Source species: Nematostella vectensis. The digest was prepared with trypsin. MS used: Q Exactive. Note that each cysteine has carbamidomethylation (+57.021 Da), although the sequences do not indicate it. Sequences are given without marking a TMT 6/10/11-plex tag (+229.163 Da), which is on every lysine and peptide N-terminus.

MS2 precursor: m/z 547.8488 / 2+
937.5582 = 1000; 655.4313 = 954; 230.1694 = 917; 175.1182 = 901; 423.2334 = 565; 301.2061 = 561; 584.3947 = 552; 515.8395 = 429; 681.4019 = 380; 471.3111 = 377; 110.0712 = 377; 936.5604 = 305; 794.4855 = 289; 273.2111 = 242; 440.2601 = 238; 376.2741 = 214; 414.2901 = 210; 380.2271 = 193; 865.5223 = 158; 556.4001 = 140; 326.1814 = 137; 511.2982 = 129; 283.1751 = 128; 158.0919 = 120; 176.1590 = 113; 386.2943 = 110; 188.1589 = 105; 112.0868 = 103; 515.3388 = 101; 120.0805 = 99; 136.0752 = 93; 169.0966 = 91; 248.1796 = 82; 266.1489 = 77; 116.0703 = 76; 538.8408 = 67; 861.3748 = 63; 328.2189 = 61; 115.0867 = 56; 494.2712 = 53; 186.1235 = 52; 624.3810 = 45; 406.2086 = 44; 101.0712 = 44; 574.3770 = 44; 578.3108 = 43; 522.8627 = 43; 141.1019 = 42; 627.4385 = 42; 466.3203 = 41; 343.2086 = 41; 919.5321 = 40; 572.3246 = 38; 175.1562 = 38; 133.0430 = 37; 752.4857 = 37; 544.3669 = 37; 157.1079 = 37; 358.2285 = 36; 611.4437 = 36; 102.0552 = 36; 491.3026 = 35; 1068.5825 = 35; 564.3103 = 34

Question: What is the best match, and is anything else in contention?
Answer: AIGIAPPAR (almost certain)

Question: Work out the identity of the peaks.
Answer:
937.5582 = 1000 [unassigned]; 655.4313 = 954 [b5]; 230.1694 = 917 [whole tag]; 175.1182 = 901 [y1]; 423.2334 = 565 [y4-NH3]; 301.2061 = 561 [b1]; 584.3947 = 552 [b4]; 515.8395 = 429 [unassigned]; 681.4019 = 380 [y7]; 471.3111 = 377 [b3]; 110.0712 = 377 [unassigned]; 936.5604 = 305 [unassigned]; 794.4855 = 289 [y8]; 273.2111 = 242 [a1]; 440.2601 = 238 [y4]; 376.2741 = 214 [unassigned]; 414.2901 = 210 [b2]; 380.2271 = 193 [unassigned]; 865.5223 = 158 [unassigned]; 556.4001 = 140 [a4]; 326.1814 = 137 [y3-NH3]; 511.2982 = 129 [y5]; 283.1751 = 128 [unassigned]; 158.0919 = 120 [y1-NH3]; 176.1590 = 113 [unassigned]; 386.2943 = 110 [a2]; 188.1589 = 105 [unassigned]; 112.0868 = 103 [imm(R-NH3)]; 515.3388 = 101 [unassigned]; 120.0805 = 99 [unassigned]; 136.0752 = 93 [unassigned]; 169.0966 = 91 [internal AP]; 248.1796 = 82 [unassigned]; 266.1489 = 77 [internal APP]; 116.0703 = 76 [unassigned]; 538.8408 = 67 [prec-H2O 2+]; 861.3748 = 63 [unassigned]; 328.2189 = 61 [unassigned]; 115.0867 = 56 [unassigned]; 494.2712 = 53 [y5-NH3]; 186.1235 = 52 [unassigned]; 624.3810 = 45 [y6]; 406.2086 = 44 [unassigned]; 101.0712 = 44 [unassigned]; 574.3770 = 44 [unassigned]; 578.3108 = 43 [unassigned]; 522.8627 = 43 [unassigned]; 141.1019 = 42 [internal AP-CO]; 627.4385 = 42 [a5]; 466.3203 = 41 [unassigned]; 343.2086 = 41 [y3]; 919.5321 = 40 [unassigned]; 572.3246 = 38 [unassigned]; 175.1562 = 38 [unassigned]; 133.0430 = 37 [unassigned]; 752.4857 = 37 [b6]; 544.3669 = 37 [unassigned]; 157.1079 = 37 [y1-H2O]; 358.2285 = 36 [unassigned]; 611.4437 = 36 [unassigned]; 102.0552 = 36 [unassigned]; 491.3026 = 35 [unassigned]; 1068.5825 = 35 [unassigned]; 564.3103 = 34 [unassigned]

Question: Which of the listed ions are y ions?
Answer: y1, y3, y4, y5, y6, y7 and y8.

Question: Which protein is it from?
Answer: ADP-dependent glucokinase (NEMVEDRAFT_v1g230488, A7SLP2), residues 40 to 48.